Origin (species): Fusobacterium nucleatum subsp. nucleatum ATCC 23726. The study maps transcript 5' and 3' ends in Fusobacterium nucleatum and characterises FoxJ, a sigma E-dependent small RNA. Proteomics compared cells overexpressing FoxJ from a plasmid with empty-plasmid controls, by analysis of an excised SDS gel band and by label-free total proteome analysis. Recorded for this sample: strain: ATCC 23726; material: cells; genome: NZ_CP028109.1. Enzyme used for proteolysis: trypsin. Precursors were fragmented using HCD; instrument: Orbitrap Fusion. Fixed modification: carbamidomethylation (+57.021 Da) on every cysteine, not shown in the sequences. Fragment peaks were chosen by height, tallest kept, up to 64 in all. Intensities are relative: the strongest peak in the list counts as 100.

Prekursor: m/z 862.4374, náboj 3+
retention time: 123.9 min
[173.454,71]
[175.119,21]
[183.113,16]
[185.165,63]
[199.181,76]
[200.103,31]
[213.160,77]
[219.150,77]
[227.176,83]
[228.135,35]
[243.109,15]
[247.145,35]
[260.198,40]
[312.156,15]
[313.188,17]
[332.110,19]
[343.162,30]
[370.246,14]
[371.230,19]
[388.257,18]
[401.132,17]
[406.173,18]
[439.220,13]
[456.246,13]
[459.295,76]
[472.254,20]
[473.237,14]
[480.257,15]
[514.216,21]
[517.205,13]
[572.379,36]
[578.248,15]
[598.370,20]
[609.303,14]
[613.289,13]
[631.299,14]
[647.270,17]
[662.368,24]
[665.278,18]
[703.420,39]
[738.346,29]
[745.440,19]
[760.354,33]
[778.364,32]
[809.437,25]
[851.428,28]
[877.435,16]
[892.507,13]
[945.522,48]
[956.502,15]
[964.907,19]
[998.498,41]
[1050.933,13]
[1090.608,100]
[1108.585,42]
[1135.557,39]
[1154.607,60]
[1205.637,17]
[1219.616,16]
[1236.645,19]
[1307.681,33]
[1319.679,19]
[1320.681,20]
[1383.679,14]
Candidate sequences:
#1 FVSDESIVQSSVAQYNQMIAQLK | 0.99
Modifications: none; Chemical formula: C113H181N29O38S; Precursor error: +2.3 ppm; Bond coverage: 15 of 22; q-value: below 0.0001; Protein's organism: Fusobacterium nucleatum; Observed mass: 2584.290 Da; Order not shown by the fragments: S3-E5, Q9-V12, N16-Q17, L22-K23
Fragment assignments: 260.198: y2, 388.257: y3, 459.295: y4, 572.379: y5, 703.420: y6, 945.522: y8, 1108.585: y9, 1236.645: y10, 1307.681: y11, 1219.616: y22 2+, 247.145: b2, 578.248: b5, 665.278: b6, 778.364: b7, 877.435: b8, 370.246: y3-H2O, 371.230: y3-NH3, 647.270: b6-H2O, 760.354: b7-H2O, 219.150: a2, 313.188: internal IAQ, 332.110: internal SDE, 406.173: internal QYN